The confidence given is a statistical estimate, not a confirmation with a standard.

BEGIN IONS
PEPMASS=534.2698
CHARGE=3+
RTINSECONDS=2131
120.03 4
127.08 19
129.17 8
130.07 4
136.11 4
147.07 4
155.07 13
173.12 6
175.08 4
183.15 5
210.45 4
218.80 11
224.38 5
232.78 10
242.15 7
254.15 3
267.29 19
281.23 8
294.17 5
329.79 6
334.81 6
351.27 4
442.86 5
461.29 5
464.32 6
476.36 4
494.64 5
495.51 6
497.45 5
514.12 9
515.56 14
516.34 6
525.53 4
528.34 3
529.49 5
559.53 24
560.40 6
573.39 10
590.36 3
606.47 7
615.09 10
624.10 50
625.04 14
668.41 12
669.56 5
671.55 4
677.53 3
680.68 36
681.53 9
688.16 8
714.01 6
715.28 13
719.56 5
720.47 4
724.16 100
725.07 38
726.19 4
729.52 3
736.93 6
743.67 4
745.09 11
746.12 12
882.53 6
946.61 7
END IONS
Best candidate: GPSLEERIEEQGTR, 99%
PTMs: none | Chemical formula: C65H109N21O26 | Precursor error: +1.4 ppm | Intensity explained: 49% | Bonds covered: 9 of 13 | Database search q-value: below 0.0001 | Measured neutral mass: 1599.788 Da
Identified fragments: y1 at 175.08; y4 at 461.29; y5 at 590.36; y9++ at 559.53; y10++ at 624.10; y11++ at 680.68; y12++ at 724.16; y13+++ at 515.56; b2 at 155.07; b3 at 242.15; b8 at 882.53; b13++ at 714.01; y5-NH3 at 573.39; y10-H2O++ at 615.09; a2 at 127.08; y12-H2O++ or y12-NH3++ at 715.28

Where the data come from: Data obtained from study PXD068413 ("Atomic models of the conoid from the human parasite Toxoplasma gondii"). The origin of the sample is Toxoplasma gondii. Digestion was done with trypsin. Instrument | Orbitrap Eclipse. Fragments were measured at unit resolution, so match them within 0.5 m/z.